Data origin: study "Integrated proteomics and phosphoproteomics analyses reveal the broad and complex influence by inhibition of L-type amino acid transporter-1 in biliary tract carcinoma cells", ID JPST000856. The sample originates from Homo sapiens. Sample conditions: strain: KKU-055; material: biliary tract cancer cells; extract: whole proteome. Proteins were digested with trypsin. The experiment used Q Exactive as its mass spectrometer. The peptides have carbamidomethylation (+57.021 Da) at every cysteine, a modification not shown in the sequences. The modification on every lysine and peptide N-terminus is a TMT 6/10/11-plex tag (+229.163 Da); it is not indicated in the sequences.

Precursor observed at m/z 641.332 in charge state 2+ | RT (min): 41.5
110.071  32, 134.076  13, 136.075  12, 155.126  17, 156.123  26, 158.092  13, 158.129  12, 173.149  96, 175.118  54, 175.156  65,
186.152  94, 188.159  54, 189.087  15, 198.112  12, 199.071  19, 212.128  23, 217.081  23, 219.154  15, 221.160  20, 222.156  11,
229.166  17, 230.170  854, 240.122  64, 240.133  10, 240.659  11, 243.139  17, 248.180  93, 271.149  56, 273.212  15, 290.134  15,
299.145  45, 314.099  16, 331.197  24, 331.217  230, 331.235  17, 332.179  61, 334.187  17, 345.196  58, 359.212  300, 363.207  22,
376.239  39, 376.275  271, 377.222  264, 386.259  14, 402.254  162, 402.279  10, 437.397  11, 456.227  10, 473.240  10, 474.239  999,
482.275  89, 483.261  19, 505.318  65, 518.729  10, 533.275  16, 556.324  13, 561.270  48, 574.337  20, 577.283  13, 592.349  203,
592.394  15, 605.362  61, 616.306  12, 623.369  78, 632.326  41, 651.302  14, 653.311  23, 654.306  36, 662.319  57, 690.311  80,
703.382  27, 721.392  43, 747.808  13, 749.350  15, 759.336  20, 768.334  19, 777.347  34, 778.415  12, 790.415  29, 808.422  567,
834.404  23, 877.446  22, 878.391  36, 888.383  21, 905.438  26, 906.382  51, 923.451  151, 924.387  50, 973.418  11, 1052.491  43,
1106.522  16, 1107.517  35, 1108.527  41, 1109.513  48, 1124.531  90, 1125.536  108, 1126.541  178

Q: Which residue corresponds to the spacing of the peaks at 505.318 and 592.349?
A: The match is serine (S): gap 87.031, residue mass 87.032.

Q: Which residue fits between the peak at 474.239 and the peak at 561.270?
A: The match is serine (S): gap 87.031, residue mass 87.032.

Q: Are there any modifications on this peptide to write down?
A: Yes (deamidation on N2).

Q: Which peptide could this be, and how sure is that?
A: EN[+0.9840]SESEK
Posterior probability: 0.99

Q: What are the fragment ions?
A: int SE-CO = 189.09, int SE-H2O = 199.07, int SE = 217.08, whole tag = 230.17, a1 = 331.22, b1 = 359.21, y1 = 376.28, b2-H2O = 456.23, b2 = 474.24, y2 = 505.32, a3 = 533.28, b3 = 561.27, y3-H2O = 574.34, y3 = 592.35, parent-H2O^2 = 632.33, a4 = 662.32, b4 = 690.31, y4-H2O = 703.38, y4 = 721.39, a5 = 749.35, b5-H2O = 759.34, b5 = 777.35, y5-H2O = 790.42, y5 = 808.42, a6 = 878.39, b6-H2O = 888.38, y6-H2O = 905.44, b6 = 906.38, y6 = 923.45

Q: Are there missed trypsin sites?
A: It has none.

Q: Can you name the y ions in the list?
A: y1, y2, y3, y4, y5 and y6.